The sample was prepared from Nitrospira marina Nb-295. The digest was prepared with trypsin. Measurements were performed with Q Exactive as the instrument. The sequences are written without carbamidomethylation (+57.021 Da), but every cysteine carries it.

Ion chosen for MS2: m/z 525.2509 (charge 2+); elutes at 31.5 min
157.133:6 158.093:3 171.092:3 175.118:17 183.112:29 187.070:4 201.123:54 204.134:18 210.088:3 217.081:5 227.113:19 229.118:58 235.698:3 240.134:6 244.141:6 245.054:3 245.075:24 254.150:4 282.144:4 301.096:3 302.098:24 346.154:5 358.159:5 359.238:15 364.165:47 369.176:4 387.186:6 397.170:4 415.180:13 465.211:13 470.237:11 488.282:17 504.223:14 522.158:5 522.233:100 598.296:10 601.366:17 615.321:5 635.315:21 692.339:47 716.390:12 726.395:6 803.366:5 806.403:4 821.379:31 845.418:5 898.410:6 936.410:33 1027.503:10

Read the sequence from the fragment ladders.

The precursor appears at m/z 525.2509 with charge 2+; its neutral mass is 1048.487 Da.

Series: y; read from: C-terminus; start: water plus a proton (19.018):
y2 204.134: +185.116 = a gap (could be G + K, in either order)
y3 364.165: +160.031 = C(+57.02)
y4 465.211: +101.046 = T
y5 522.233: +57.022 = G
y6 635.315: +113.082 = L/I
y7 692.339: +57.024 = G
y8 821.379: +129.040 = E
y9 936.410: +115.031 = D
Gap between the last y ion and the whole peptide (MH+): 113.08 = L/I

b series, N-terminal residue first, counted from a proton (1.007):
b2 229.118: +228.111 = a gap (could be D + L/I, or E + V, or M + P, in either order)
b3 358.159: +129.041 = E
b4 415.180: +57.021 = G

These singly charged ions give only part of the sequence: LDEGLGTC<185.116>. I and L are not distinguished.

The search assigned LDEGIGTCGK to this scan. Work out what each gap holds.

GK weighs 185.116, for the gap of 185.116.
The peptide's calculated mass is 1048.486 Da.

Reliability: very strong, 99%
Ion assignments: internal EG (187.07); a2 (201.12); y2 (204.13); internal DE-CO (217.08); b2 (229.12); internal DE (245.08); internal DEG (302.10); y3-H2O (346.15); b3 (358.16); y3 (364.17); a4 (387.19); b4-H2O (397.17); b4 (415.18); y4 (465.21); y5-H2O (504.22); y5 (522.23); y6 (635.32); y7 (692.34); y8-H2O (803.37); y8 (821.38); y9 (936.41)